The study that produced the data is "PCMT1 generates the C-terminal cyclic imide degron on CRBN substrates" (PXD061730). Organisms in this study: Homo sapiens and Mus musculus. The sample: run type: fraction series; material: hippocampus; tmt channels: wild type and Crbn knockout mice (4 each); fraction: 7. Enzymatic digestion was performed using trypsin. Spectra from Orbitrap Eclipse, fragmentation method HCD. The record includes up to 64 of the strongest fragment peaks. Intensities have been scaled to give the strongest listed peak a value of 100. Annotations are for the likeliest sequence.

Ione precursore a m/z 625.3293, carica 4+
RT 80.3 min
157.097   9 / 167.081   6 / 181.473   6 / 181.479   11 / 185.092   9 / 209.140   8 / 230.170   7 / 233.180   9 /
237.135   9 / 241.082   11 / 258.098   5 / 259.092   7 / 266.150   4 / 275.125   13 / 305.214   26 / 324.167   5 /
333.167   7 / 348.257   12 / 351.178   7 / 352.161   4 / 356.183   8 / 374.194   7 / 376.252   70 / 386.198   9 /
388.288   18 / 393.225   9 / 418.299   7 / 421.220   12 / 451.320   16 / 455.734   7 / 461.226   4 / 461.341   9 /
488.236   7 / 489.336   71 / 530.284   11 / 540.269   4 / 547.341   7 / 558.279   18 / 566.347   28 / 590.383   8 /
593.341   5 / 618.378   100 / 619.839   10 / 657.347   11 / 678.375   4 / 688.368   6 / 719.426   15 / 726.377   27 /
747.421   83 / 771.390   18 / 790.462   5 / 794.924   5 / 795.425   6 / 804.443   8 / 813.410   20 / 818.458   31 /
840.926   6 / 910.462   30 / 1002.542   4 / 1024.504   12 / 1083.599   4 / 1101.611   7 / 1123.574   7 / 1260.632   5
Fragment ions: y2 +K[+304.2071]D = 566.35 | y3 +C[+57.0215] = 726.38 | y4 +S = 813.41 | y5 +P = 910.46 | y5²⁺ = 455.73 | y6 +N = 1024.50 | y7 +V = 1123.57 | y8 +H = 1260.63 | y12²⁺ = 840.93 | b1 +[+304.2071]-A = 376.25 | b2 +I = 489.34 | b3 +E = 618.38 | b4 +E = 747.42 | b5 +A = 818.46 | b7 +PS = 1002.54 | b8 +V = 1101.61 | b9²⁺ +H = 619.84 | b10²⁺ +H = 688.37 | b12²⁺ +VN = 794.92 | b12³⁺ = 530.28 | b8-H2O = 1083.60 | a1 = 348.26 | a2 = 461.34 | a3 = 590.38 | a4 = 719.43 | a5 = 790.46 | int. PS-CO = 157.10 | int. PS-H2O = 167.08 | int. PS = 185.09 | int. VH-CO = 209.14 | int. VH = 237.14 | int. EE-H2O = 241.08 | int. EE = 259.09 | int. HH = 275.13 | int. SVH = 324.17 | int. HVN = 351.18 | int. VHH = 374.19 | int. PSVH = 421.22 | int. SVHH = 461.23 | int. HHVN = 488.24 | int. PSVHH = 558.28 | int. C[+57.0215]K[+304.2071] = 593.34 | int. PSVHHV = 657.35 | intact tag = 305.21 | b12²⁺ M+1 = 795.43
Peptide call: [+304.2071]-AIEEAPSVHHVNPSC[+57.0215]K[+304.2071]D
Est. probability: 99%
Modifications: a TMTpro tag on the N-terminus, carbamidomethylation on C15 and a TMTpro tag on K16 | Monoisotopic mass: 2497.2881 Da | Mass error: +0.0 ppm | Bond coverage: 14 of 16 | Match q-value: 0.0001 | Protein: Prostaglandin E synthase 2 (Ptges2, Q8BWM0) | Order taken from the database: P6-S7, K16-D17